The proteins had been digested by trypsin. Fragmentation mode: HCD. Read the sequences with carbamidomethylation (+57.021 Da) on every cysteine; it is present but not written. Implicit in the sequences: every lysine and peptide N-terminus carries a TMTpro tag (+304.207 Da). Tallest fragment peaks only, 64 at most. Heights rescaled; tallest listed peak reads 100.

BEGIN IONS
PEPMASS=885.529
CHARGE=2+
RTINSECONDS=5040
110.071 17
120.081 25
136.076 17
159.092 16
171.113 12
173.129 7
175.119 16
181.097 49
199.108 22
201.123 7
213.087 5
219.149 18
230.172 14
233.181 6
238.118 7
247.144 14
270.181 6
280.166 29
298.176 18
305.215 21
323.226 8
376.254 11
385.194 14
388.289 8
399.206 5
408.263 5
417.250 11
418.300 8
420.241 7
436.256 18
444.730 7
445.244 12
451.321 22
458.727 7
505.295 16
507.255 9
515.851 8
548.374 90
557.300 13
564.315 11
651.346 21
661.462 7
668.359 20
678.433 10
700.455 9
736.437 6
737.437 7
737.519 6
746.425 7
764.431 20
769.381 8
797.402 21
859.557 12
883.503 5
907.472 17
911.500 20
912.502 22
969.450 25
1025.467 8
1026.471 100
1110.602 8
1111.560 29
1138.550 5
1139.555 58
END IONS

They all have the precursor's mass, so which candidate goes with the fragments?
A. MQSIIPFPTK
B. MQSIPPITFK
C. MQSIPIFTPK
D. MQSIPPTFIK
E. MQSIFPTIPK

(E)

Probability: 0.99
Annotation:
548.374	y2
120.081	imm. F
912.502	b5 13C
451.321	y1
651.346	b3
305.215	cleaved tag
764.431	b4
911.500	b5
436.256	b1
859.557	y5
445.244	int SIFP
564.315	b2
746.425	b4-H2O
661.462	y3
736.437	a4
408.263	a1
883.503	a5